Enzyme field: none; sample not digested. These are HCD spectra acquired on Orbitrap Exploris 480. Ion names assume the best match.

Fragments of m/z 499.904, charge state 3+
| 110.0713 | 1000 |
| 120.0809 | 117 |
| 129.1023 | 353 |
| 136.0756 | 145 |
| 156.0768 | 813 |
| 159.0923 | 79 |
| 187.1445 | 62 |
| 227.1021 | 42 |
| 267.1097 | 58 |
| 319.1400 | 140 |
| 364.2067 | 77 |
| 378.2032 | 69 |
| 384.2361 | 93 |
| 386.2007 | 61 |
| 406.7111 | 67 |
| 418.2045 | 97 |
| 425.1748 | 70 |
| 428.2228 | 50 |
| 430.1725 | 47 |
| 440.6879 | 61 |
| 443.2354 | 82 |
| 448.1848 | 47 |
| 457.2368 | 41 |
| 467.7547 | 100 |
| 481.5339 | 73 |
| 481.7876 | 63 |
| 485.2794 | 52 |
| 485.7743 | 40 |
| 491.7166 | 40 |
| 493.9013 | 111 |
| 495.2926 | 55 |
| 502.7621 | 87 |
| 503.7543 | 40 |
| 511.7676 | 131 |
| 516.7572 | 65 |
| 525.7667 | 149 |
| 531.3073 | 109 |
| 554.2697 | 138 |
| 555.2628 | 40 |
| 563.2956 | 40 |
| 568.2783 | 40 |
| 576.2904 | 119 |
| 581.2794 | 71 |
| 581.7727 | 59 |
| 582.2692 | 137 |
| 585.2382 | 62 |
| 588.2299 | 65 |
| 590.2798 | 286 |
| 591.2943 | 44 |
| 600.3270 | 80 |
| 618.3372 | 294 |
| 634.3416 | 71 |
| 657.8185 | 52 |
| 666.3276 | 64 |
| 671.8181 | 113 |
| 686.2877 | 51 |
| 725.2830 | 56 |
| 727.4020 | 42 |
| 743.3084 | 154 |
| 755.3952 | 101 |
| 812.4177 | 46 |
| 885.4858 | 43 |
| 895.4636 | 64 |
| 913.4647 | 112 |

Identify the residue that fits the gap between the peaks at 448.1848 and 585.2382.
The difference is 137.0534, which corresponds to histidine (H), residue mass 137.0589.

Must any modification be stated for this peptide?
Nope.

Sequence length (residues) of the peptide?
It contains 12 residues.

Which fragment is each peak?
m/z 156.0768: y1 +H
m/z 319.1400: y2 +Y
m/z 448.1848: y3 +E
m/z 585.2382: y4 +H
m/z 686.2877: y5 +T
m/z 743.3084: y6 +G
m/z 440.6879: y7++ +H
m/z 384.2361: b3 +RLN
m/z 531.3073: b4 +F
m/z 618.3372: b5 +S
m/z 755.3952: b6 +H
m/z 378.2032: b6++
m/z 812.4177: b7 +G
m/z 406.7111: b7++
m/z 913.4647: b8 +T
m/z 457.2368: b8++
m/z 525.7667: b9++ +H
m/z 590.2798: b10++ +E
m/z 671.8181: b11++ +Y
m/z 430.1725: y3-H2O
m/z 600.3270: b5-H2O
m/z 895.4636: b8-H2O
m/z 516.7572: b9-H2O++
m/z 581.2794: b10-H2O++
m/z 581.7727: b10-NH3++
m/z 727.4020: a6
m/z 493.9013: p-H2O+++
m/z 267.1097: int. HE
m/z 425.1748: int. GTHE
m/z 110.0713: immonium H
m/z 120.0809: immonium F
m/z 136.0756: immonium Y

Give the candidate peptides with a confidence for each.
RLNFSHGTHEYH - 99%

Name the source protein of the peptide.
Pyruvate kinase PKM (PKM, P14618, Homo sapiens), residues 73 to 84.